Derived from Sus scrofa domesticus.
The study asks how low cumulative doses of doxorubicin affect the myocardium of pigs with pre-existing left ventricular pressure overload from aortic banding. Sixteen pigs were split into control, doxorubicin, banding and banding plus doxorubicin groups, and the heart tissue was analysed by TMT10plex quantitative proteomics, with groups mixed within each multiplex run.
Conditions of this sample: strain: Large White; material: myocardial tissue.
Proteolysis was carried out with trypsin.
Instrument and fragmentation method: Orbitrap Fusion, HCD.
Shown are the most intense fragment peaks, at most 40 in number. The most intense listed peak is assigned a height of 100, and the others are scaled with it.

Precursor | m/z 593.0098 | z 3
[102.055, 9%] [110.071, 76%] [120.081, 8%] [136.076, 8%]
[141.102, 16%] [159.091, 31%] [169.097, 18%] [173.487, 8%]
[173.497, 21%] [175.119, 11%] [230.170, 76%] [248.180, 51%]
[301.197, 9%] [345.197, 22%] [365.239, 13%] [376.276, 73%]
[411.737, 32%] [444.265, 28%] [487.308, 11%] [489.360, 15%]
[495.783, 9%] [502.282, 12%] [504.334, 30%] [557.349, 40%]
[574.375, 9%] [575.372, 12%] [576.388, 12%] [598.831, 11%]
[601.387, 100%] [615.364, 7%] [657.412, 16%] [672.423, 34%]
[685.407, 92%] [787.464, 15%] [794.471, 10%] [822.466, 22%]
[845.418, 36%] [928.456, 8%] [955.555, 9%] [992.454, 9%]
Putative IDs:
1. (tmt)-DVLQHPAWPQK(tmt): 99%
Modifications: a TMT 6/10/11-plex tag on the N-terminus and a TMT 6/10/11-plex tag on K11
Molecular formula: C77[13C]8H131N19[15N]2O20
Intensity explained: 71%
Residues the ladder does not order: P6-A7
Identified fragments: y3 (601.387); b4 (685.407); imm(H) (110.071); intact tag (230.170); y1 (376.276); b3 (557.349); b5²⁺ (411.737); imm(W) (159.091); y2 (504.334); b2 (444.265); b1 (345.197); b5 (822.466); int(PA) (169.097); a4 (657.412); int(PA-CO) (141.102); y4 (787.464); y2-NH3 (487.308); a5 (794.471); b7²⁺ (495.783); y3²⁺ (301.197); y6 (955.555)